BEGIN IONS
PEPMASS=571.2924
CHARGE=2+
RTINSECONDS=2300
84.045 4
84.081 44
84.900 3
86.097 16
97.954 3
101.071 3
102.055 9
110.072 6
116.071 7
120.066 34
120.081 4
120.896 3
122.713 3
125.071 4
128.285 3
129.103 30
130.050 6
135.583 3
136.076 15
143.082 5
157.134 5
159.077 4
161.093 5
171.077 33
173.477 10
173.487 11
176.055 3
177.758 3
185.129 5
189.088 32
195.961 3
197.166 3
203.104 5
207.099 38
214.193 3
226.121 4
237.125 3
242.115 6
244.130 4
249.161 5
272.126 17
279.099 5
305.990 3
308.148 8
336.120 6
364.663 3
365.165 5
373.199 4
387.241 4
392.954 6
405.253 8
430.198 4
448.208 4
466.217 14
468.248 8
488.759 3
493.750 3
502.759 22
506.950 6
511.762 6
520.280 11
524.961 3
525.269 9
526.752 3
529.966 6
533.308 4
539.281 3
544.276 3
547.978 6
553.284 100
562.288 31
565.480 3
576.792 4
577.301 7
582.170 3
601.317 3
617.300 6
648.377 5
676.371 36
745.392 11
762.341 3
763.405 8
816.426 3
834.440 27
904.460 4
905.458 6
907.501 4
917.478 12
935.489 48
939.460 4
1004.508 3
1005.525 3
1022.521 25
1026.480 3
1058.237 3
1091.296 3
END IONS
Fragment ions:
  935.489 b9
  84.081 imm K-NH3
  207.099 y2
  676.371 b6
  120.066 y1
  189.088 y2-H2O
  562.288 parent-H2O++
  834.440 b8
  1022.521 b10
  502.759 b10-H2O++
  272.126 internal DGV
  86.097 imm L/I
  136.076 imm Y
  466.217 y5
  917.478 b9-H2O
  520.280 b4
  745.392 b7-H2O
  102.055 y1-H2O
  763.405 b7
  468.248 b9++
  308.148 y3
  405.253 b3
  577.301 b5
  336.120 internal YDG
  511.762 b10++
  648.377 a6
  279.099 internal YD
  244.130 internal GVS
  387.241 b3-H2O
  373.199 b7-H2O++
  159.077 internal SA
  448.208 y5-H2O
  226.121 internal GVS-H2O
  816.426 b8-H2O
  1004.508 b10-H2O
  214.193 a2
Sequence: KLYDGVSATST (near certain, 99%)
Elemental formula: C49H80N12O19 | Monoisotopic mass: 1140.5663 Da | Mass error: +3.5 ppm | Intensity explained: 57% | Backbone bonds with an ion: 8 of 10 | From protein: Nesprin-1 (SYNE1, Q8NF91) | Taxon: Homo sapiens | Neutral mass: 1140.570 Da

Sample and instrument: The sample originates from Homo sapiens. Sample conditions: run type: fraction series; strain: SK-N-MC expressing HLA-A*02:01; material: cells; health: Ewing sarcoma; treatment: interferon gamma; dose: 100 IU/mL; time: 24 h; extract: HLA class I peptides (bb7.2 immunoprecipitation); fraction: 1. The workflow contained no protease digestion step. Fragmentation: HCD; instrument: Orbitrap Fusion.